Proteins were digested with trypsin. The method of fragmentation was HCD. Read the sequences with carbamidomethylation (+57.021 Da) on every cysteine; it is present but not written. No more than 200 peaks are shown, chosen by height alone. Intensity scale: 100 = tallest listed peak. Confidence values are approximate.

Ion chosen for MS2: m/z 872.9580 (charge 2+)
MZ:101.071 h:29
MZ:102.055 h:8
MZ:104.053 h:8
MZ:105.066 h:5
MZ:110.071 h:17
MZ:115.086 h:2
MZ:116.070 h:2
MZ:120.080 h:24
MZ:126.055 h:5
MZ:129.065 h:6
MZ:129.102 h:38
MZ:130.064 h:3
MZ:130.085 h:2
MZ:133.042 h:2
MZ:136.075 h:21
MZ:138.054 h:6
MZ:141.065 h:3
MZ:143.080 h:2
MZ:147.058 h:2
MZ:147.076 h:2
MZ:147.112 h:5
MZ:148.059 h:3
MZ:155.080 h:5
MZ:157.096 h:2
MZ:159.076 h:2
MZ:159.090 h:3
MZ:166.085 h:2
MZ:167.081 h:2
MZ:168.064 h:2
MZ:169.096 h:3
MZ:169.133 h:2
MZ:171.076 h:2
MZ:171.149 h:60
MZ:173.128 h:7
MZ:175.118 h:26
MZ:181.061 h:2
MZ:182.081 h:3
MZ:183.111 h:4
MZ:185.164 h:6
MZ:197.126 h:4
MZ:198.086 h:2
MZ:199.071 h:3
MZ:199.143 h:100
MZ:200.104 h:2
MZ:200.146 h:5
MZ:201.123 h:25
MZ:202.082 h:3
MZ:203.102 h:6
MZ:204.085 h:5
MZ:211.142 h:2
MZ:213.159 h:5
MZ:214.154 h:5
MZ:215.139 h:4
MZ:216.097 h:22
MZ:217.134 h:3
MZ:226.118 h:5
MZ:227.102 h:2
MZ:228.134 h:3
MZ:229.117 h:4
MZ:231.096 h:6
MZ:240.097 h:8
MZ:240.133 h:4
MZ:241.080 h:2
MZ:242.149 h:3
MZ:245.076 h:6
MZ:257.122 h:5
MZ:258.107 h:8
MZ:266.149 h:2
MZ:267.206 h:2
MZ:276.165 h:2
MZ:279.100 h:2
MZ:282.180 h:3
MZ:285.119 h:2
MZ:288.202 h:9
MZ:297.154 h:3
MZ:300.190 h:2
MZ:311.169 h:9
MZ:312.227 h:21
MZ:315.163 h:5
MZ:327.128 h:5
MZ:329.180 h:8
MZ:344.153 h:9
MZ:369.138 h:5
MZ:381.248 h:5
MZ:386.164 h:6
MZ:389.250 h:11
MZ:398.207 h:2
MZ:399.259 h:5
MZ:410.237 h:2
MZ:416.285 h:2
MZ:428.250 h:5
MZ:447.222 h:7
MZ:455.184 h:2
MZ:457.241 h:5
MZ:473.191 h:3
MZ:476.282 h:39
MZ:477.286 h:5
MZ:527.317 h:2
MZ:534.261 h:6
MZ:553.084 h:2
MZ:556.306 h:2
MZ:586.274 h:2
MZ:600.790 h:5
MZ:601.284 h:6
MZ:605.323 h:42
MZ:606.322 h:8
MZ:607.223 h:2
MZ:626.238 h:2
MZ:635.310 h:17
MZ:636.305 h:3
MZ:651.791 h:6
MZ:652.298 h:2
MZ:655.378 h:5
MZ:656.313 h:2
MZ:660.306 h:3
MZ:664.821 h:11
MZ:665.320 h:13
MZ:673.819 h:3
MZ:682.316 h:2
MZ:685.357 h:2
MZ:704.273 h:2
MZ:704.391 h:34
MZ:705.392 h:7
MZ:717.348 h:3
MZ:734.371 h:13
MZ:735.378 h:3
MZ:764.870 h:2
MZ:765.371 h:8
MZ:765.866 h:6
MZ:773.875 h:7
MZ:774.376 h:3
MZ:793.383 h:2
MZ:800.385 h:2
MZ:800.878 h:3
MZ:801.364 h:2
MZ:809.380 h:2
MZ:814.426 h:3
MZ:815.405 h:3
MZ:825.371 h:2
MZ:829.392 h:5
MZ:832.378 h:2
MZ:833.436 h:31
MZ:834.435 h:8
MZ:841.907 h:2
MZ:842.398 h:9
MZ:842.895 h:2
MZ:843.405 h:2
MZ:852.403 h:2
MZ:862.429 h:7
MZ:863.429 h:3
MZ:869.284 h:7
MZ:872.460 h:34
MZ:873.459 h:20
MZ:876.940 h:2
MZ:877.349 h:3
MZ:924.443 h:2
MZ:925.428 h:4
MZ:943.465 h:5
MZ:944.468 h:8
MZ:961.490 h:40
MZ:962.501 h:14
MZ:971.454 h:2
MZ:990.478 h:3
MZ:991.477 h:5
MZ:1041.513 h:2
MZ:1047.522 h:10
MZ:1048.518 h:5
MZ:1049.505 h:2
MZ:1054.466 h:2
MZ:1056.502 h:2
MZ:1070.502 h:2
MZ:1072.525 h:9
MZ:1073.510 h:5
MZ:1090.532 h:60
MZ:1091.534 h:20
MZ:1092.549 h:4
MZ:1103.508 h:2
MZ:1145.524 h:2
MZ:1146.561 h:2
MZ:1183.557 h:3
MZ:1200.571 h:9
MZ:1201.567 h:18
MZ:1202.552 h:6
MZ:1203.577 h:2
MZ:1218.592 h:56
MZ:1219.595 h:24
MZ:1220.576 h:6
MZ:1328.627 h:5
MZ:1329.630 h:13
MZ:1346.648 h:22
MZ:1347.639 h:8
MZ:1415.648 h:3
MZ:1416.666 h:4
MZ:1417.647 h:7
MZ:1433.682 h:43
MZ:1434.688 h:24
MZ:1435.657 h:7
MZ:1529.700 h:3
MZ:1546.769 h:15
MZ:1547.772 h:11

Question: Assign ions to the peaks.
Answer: imm(Q) (101.071); imm(E) (102.055); a2+ (171.149); int. LS-CO (173.128); y1+ (175.118); int. LS-H2O (183.111); int. VL-CO (185.164); int. TL-H2O (197.126); int. SQ-H2O (198.086); b2+ (199.143); b2+ M+1 (200.146); int. LS (201.123); int. VL (213.159); int. TL (215.139); int. SQ (216.097); int. EV (229.117); int. QE-H2O (240.097); int. QQ (257.122); int. QE (258.107); int. VLS-H2O (282.180); y2+ (288.202); int. VLS (300.190); int. LSQ-H2O (311.169); b3+ (312.227); int. LSQ (329.180); int. SQQ (344.153); b4-H2O+ (381.248); int. QQE (386.164); y3+ (389.250); b4+ (399.259); int. VLSQ (428.250); int. LSQQ (457.241); y4+ (476.282); y4+ M+1 (477.286); b5+ (527.317); y10-H2O++ (600.790); y10-NH3++ (601.284); y5+ (605.323); y5+ M+1 (606.322); b6+ (655.378); y11-H2O++ (664.821); y11-NH3++ (665.320); y6+ (704.391); y6+ M+1 (705.392); y12++ (717.348); y13-NH3++ (765.371); y13-NH3++ M+1 (765.866); y7+ (833.436); y7+ M+1 (834.435); y8-NH3+ (944.468); y8+ (961.490); y8+ M+1 (962.501); b9+ (1041.513); y9-H2O+ (1072.525); y9-NH3+ (1073.510); y9+ (1090.532); y9+ M+1 (1091.534); y10-H2O+ (1200.571); y10-NH3+ (1201.567); y10+ (1218.592); y10+ M+1 (1219.595); y11-NH3+ (1329.630); y11+ (1346.648); y12-NH3+ (1416.666); y12+ (1433.682); y12+ M+1 (1434.688); y13+ (1546.769); y13+ M+1 (1547.772)

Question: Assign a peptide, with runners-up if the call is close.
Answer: VVLSQQEQEVESTLR
How sure: 99%

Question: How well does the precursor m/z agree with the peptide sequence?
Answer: m/z calculated: 872.9574. Resulting error: +0.7 ppm.